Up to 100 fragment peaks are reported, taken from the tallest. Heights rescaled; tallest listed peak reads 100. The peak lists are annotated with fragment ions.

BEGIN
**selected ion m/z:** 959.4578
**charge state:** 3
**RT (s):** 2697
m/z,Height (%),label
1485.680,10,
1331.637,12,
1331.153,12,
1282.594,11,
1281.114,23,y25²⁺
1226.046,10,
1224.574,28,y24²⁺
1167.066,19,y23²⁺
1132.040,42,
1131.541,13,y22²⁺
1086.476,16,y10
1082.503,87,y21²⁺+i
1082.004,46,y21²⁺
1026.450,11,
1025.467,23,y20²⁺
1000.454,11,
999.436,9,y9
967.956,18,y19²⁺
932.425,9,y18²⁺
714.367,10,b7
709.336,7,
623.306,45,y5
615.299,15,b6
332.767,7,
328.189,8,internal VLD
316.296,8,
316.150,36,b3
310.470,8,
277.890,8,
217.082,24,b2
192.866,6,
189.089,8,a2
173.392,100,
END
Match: SEVLDAVLDAGAHLGNDISGFGDPDYTK, high
Modified residues: none
Chemical formula: C125H190N32O46
Bonds covered: 12 of 27
Neutral mass: 2875.352 Da
Residues whose order the peaks leave open: S1-E2, G11-I18, G20-D23, P24-K28

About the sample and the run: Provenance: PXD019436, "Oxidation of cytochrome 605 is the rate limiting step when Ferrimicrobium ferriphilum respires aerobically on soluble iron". Sample from Ferrimicrobium acidiphilum DSM 19497. Sample details: run type: fraction series; strain: DSM 19497; material: cells; fraction: basic reverse phase fraction 11. The sample was digested using trypsin. Measured on Orbitrap Fusion (HCD).